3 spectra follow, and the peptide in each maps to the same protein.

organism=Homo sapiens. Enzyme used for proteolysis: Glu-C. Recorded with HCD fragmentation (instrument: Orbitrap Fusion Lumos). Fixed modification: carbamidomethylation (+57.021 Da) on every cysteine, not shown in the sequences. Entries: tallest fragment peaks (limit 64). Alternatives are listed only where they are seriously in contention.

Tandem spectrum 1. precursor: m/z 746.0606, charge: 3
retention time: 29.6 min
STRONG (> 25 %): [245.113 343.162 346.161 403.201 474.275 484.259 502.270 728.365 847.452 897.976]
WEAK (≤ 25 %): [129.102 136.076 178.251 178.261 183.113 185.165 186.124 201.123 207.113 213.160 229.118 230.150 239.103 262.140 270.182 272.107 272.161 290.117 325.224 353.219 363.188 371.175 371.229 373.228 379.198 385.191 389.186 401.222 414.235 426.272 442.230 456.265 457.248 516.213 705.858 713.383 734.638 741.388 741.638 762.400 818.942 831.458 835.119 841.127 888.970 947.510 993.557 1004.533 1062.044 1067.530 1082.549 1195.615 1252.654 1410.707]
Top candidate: LDNVTGLLSQSDSKSSKLTKD, very strong
Peak annotations: 262.14 (y2) | 363.19 (y3) | 993.56 (y9) | 1195.62 (y11) | 1410.71 (y13) | 705.86 (y13++) | 762.40 (y14++) | 818.94 (y15++) | 847.45 (y16++) | 897.98 (y17++) | 947.51 (y18++) | 1004.53 (y19++) | 1062.04 (y20++) | 229.12 (b2) | 343.16 (b3) | 442.23 (b4) | 713.38 (b7) | 245.11 (y2-NH3) | 346.16 (y3-NH3) | 888.97 (y17-H2O++) | 201.12 (a2) | 414.24 (a4) | 230.15 (TK internal) | 272.16 (TGL internal) | 371.23 (VTGL internal)

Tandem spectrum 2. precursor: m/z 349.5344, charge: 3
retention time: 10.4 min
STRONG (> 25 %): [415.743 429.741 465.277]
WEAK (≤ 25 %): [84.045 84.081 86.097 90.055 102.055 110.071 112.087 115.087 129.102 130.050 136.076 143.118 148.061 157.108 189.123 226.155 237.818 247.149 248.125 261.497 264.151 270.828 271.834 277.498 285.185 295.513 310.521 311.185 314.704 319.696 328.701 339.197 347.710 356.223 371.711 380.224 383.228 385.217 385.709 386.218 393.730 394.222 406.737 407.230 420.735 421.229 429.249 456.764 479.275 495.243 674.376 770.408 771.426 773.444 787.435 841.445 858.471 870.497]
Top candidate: RKQRSMAVA, very strong
Peak annotations: 90.06 (y1) | 189.12 (y2) | 285.19 (b4++) | 328.70 (b5++) | 787.44 (b6) | 394.22 (b6++) | 858.47 (b7) | 429.74 (b7++) | 479.28 (b8++) | 319.70 (b5-H2O++) | 770.41 (b6-NH3) | 385.22 (b6-H2O++) | 385.71 (b6-NH3++) | 841.45 (b7-NH3) | 420.74 (b7-H2O++) | 421.23 (b7-NH3++) | 84.05 (immonium Q-NH3) | 84.08 (immonium K-NH3) | 112.09 (immonium R-NH3)

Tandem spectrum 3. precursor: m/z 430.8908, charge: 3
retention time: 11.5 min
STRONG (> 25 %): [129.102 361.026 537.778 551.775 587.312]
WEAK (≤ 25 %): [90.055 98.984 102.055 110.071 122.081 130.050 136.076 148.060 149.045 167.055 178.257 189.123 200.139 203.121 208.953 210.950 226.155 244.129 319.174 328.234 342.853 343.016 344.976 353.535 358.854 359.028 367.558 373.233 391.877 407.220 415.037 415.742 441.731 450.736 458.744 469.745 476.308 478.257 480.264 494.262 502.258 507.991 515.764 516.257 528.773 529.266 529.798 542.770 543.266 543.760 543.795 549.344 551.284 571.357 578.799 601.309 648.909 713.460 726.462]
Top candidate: DERKQRSMAVA, very strong
Peak annotations: 90.06 (y1) | 189.12 (y2) | 407.22 (b6++) | 450.74 (b7++) | 516.26 (b8++) | 551.78 (b9++) | 601.31 (b10++) | 441.73 (b7-H2O++) | 542.77 (b9-H2O++) | 543.27 (b9-NH3++) | 102.06 (immonium E)

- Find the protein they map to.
  Myosin-9 (MYH9, P35579).